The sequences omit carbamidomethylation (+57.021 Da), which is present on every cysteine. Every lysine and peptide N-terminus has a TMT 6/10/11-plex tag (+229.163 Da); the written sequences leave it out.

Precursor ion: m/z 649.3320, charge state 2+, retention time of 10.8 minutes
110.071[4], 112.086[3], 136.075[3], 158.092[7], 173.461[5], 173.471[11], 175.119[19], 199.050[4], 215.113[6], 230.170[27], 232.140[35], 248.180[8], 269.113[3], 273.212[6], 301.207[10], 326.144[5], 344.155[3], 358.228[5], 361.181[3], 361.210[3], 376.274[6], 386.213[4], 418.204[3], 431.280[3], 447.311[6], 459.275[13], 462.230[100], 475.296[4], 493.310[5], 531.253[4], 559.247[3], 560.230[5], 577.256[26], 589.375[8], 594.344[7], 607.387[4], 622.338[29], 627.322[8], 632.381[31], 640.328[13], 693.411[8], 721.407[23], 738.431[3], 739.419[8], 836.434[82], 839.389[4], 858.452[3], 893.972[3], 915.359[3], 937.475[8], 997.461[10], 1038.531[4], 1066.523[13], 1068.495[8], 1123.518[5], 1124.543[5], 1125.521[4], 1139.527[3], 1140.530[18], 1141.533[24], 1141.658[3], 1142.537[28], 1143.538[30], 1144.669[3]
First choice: AGTYVN(+0.98)TEGR
How sure: 99%
Elemental formula: C52[13C]4H89N14[15N]O20 | Monoisotopic mass: 1296.6513 Da | Mass error: -1.4 ppm | Cleavages seen: 9 of 9 | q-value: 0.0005 | Protein: NADH-ubiquinone oxidoreductase 78 kDa subunit, mitochondrial (CTHT_0005960, G0RYA1) | Order taken from the database: none
Fragment annotation: 112.086 (imm(R-NH3)); 136.075 (imm(Y)); 158.092 (y1-NH3); 175.119 (y1); 215.113 (y2-NH3); 230.170 (whole tag); 232.140 (y2); 273.212 (a1); 301.207 (b1); 344.155 (y3-NH3); 358.228 (b2); 361.181 (y3); 431.280 (a3); 459.275 (b3); 462.230 (y4); 559.247 (y5-H2O); 560.230 (y5-NH3); 577.256 (y5); 594.344 (a4); 622.338 (b4); 640.328 (p-H2O++); 693.411 (a5); 721.407 (b5); 836.434 (b6); 839.389 (y7); 937.475 (b7); 997.461 (y9); 1038.531 (a8); 1066.523 (b8)

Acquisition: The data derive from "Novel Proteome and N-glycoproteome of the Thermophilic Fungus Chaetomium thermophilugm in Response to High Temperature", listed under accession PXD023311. Origin (species): Thermochaetoides thermophila. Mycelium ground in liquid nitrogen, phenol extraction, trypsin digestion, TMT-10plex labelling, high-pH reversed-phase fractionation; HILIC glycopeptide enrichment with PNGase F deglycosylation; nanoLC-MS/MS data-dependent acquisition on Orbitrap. Sample conditions: strain: CGMCC 3.17990; material: mycelium; medium: CCM medium; time: 3 days growth; temperature: 30, 50 and 55 °C mixed in one TMT set; fraction: 4. The proteins were cleaved with trypsin. Measured on Q Exactive Plus (HCD).